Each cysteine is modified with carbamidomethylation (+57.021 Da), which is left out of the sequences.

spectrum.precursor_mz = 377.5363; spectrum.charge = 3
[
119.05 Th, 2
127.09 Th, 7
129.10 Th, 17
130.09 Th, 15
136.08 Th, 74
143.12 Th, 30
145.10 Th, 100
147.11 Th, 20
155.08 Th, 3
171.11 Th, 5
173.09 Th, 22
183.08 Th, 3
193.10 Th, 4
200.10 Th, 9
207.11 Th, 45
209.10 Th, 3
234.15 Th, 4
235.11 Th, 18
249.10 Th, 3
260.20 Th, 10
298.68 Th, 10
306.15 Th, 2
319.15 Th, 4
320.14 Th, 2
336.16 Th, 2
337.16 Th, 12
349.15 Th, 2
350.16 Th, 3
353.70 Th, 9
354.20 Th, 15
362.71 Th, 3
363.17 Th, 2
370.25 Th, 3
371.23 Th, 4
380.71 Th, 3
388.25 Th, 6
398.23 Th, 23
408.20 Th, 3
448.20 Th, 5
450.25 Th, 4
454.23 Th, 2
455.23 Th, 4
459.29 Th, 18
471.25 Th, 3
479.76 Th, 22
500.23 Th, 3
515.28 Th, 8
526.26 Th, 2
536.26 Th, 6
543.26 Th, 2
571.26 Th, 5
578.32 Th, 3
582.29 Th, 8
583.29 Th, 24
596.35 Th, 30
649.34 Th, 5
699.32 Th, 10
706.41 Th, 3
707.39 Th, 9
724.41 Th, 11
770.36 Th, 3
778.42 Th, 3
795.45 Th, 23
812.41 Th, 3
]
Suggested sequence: TAYAQHAQIK
Estimated confidence: 99%
Could also be: n/a
Theoretical neutral mass: 1129.5880 Da
Precursor mass error: -0.8 ppm
Explained intensity: 77%
Ions assigned:
[
119.05 Th, 2 ?
127.09 Th, 7 ?
129.10 Th, 17 y1-H2O
130.09 Th, 15 y1-NH3
136.08 Th, 74 immonium Y
143.12 Th, 30 ?
145.10 Th, 100 a2
147.11 Th, 20 y1
155.08 Th, 3 b2-H2O
171.11 Th, 5 ?
173.09 Th, 22 b2
183.08 Th, 3 ?
193.10 Th, 4 ?
200.10 Th, 9 AQ internal
207.11 Th, 45 AY-CO internal
209.10 Th, 3 HA internal
234.15 Th, 4 ?
235.11 Th, 18 AY internal
249.10 Th, 3 ?
260.20 Th, 10 y2
298.68 Th, 10 y5²⁺
306.15 Th, 2 AYA internal
319.15 Th, 4 ?
320.14 Th, 2 ?
336.16 Th, 2 ?
337.16 Th, 12 AQH internal
349.15 Th, 2 ?
350.16 Th, 3 ?
353.70 Th, 9 ?
354.20 Th, 15 y6-NH3²⁺
362.71 Th, 3 y6²⁺
363.17 Th, 2 YAQ internal
370.25 Th, 3 y3-H2O
371.23 Th, 4 y3-NH3
380.71 Th, 3 ?
388.25 Th, 6 y3
398.23 Th, 23 y7²⁺
408.20 Th, 3 AQHA internal
448.20 Th, 5 ?
450.25 Th, 4 HAQI internal
454.23 Th, 2 ?
455.23 Th, 4 ?
459.29 Th, 18 y4
471.25 Th, 3 y8-NH3²⁺
479.76 Th, 22 y8²⁺
500.23 Th, 3 YAQH internal
515.28 Th, 8 y9²⁺
526.26 Th, 2 ?
536.26 Th, 6 ?
543.26 Th, 2 ?
571.26 Th, 5 ?
578.32 Th, 3 ?
582.29 Th, 8 ?
583.29 Th, 24 ?
596.35 Th, 30 y5
649.34 Th, 5 ?
699.32 Th, 10 ?
706.41 Th, 3 ?
707.39 Th, 9 y6-NH3
724.41 Th, 11 y6
770.36 Th, 3 ?
778.42 Th, 3 y7-NH3
795.45 Th, 23 y7
812.41 Th, 3 ?
]

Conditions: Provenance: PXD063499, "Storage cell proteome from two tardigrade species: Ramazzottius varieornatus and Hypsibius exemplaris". Species in the dataset: Ramazzottius varieornatus and Hypsibius exemplaris. Two tardigrade species with different desiccation tolerance were compared by proteomics of their isolated storage cells, aiming to identify protein differences that could explain the tolerance disparity. Storage cells were isolated from starved adult animals of each species. Experimental condition: material: storage cells; treatment: starved 48 h. Enzymatic digestion was performed using trypsin. Peptides were fragmented with HCD and the spectra were recorded on Orbitrap Exploris 480.